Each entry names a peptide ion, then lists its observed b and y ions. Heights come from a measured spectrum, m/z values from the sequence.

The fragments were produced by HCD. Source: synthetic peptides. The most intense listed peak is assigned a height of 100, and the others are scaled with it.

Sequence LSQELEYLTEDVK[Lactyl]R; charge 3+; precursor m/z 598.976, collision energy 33
175.119	33	y1
201.123	13	b2
237.655	3	y3++
329.182	3	b3
375.235	17	y2
410.214	3	y6++
458.225	14	b4
474.303	30	y3
571.309	6	b5
589.330	58	y4
700.351	21	b6
718.373	63	y5
819.421	100	y6
863.415	10	b7
932.505	12	y7
1077.546	8	b9
1095.568	6	y8
1206.589	5	b10

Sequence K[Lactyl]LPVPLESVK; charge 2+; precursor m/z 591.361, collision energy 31
147.113	10	y1
246.181	1	y2
288.174	1	y5++
314.207	26	b2
333.213	8	y3
336.700	6	y6++
411.260	3	b3
434.761	5	y8++
462.256	7	y4
575.340	1	y5
672.393	67	y6
771.461	3	y7
868.514	100	y8
936.540	1	b8
981.598	3	y9
1035.609	1	b9

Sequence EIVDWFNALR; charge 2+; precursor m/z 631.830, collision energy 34
175.119	53	y1
243.134	39	b2
288.203	11	y2
359.240	11	y3
473.283	29	y4
620.352	68	y5
806.431	70	y6
921.458	100	y7
1020.526	79	y8

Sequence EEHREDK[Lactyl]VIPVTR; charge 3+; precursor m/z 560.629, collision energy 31
175.119	22	y1
236.648	22	y4++
259.092	2	b2
276.167	2	y2
276.630	1	b4++
293.190	2	y5++
341.151	2	b5++
375.235	5	y3
396.151	2	b3
398.665	2	b6++
442.782	1	y7++
472.288	100	y4
498.723	33	b7++
548.257	16	b8++
552.253	4	b4
585.372	21	y5
604.799	1	b9++
642.867	5	y10++
681.295	2	b5
684.440	9	y6
711.397	9	y11++
775.918	1	y12++
796.322	5	b6
884.556	2	y7
996.438	5	b7
999.583	1	y8
1095.506	10	b8
1208.591	1	b9

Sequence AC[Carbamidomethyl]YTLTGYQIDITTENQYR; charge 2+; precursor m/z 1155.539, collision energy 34
175.119	96	y1
232.075	73	b2
338.182	17	y2
496.186	19	b4
580.284	36	y4
709.326	22	y5
810.374	43	y6
851.408	14	y14++
911.422	83	y7
1024.506	88	y8
1139.533	100	y9
1252.617	59	y10
1380.675	53	y11
1543.739	47	y12
1600.760	95	y13
1601.752	95	b14
1701.808	69	y14
1814.892	21	y15

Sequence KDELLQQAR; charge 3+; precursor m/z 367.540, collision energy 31
175.119	100	y1
187.611	4	y3++
244.129	31	b2
246.156	28	y2
300.174	9	b5++
308.182	8	y5++
373.172	23	b3
374.215	64	y3
429.246	4	y7++
486.256	77	b4
486.759	8	y8++
502.273	62	y4
599.340	40	b5
615.357	3	y5
727.398	5	b6

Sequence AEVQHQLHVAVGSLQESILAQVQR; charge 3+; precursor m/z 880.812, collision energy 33
175.119	28	y1
201.087	27	b2
283.140	8	b5++
300.155	10	b3
303.178	13	y2
402.246	13	y3
428.214	5	b4
472.241	100	b8++
521.775	68	b9++
530.305	29	y4
557.294	92	b10++
565.273	14	b5
586.325	5	y10++
601.342	68	y5
606.828	26	b11++
635.339	28	b12++
678.855	26	b13++
686.383	5	y12++
693.331	22	b6
714.426	90	y6
735.397	5	b14++
799.426	13	b15++
806.416	37	b7
827.510	37	y7
863.947	9	b16++
907.463	12	b17++
914.542	96	y8
943.474	39	b8
1042.543	32	b9
1043.584	92	y9
1107.111	5	y20++
1113.580	26	b10
1171.643	70	y10
1212.648	24	b11
1269.670	10	b12
1284.727	18	y11
1356.702	9	b13
1371.759	16	y12
1428.781	55	y13
1469.786	4	b14
1527.849	15	y14
1598.886	20	y15

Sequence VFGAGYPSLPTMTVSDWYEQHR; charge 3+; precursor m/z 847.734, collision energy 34
175.119	96	y1
247.144	42	b2
304.166	57	b3
375.203	18	b4
440.236	29	y3
569.279	23	y4
732.342	22	y5
825.372	71	y13++
918.422	84	y6
1033.449	29	y7
1119.518	23	y19++
1120.481	100	y8
1219.549	29	y9
1320.597	47	y10
1451.637	26	y11
1649.738	80	y13

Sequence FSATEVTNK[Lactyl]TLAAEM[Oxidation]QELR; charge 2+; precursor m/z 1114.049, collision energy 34
175.119	100	y1
235.108	24	b2
288.203	46	y2
407.193	18	b4
417.246	14	y3
536.235	16	b5
545.304	22	y4
692.340	17	y5
821.382	20	y6
892.419	37	y7
963.456	48	y8
1076.541	32	y9
1177.588	39	y10
1377.704	24	y11
1592.795	24	y13

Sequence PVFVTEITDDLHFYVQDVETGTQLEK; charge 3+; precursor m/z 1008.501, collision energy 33
147.113	12	y1
197.128	100	b2
276.155	8	y2
344.197	69	b3
389.239	17	y3
443.265	16	b4
517.298	8	y4
544.313	6	b5
618.346	3	y5
673.356	12	b6
675.367	12	y6
684.346	7	b12++
776.415	19	y7
786.440	4	b7
897.439	11	y15++
905.457	22	y8
953.981	7	y16++
1004.526	18	y9
1010.489	5	b17++
1011.494	8	y17++
1117.541	4	b10
1119.532	24	y19++
1119.553	24	y10
1176.074	5	y20++
1240.595	4	y21++
1247.611	19	y11
1291.119	12	y22++
1340.653	6	y23++
1346.680	22	y12
1414.187	9	y24++
1509.743	20	y13
1656.812	14	y14
1793.870	8	y15

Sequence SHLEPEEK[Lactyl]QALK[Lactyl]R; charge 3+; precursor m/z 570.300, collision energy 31
175.119	69	y1
188.121	7	y2++
225.098	43	b2
244.663	5	y3++
338.182	34	b3
347.164	3	b6++
375.235	34	y2
411.685	4	b7++
444.269	24	y6++
467.225	87	b4
488.319	61	y3
508.790	1	y7++
559.356	100	y4
564.278	11	b5
573.312	2	y8++
621.838	22	y9++
667.833	2	b11++
687.415	85	y5
693.320	13	b6
811.431	1	y12++
822.363	32	b7
887.531	11	y6
1022.479	18	b8
1145.616	2	y8

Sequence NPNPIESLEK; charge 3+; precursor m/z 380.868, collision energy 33
147.113	67	y1
212.103	1	b2
276.155	19	y2
476.271	58	y4
536.283	3	b5
605.314	100	y5
665.325	6	b6
752.357	7	b7

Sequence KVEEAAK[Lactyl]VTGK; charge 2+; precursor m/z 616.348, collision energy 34
147.113	100	y1
204.134	27	y2
228.171	7	b2
305.182	43	y3
357.213	18	b3
404.250	19	y4
604.366	13	y5
828.446	23	b7
875.483	30	y8
1004.526	69	y9
1103.594	32	y10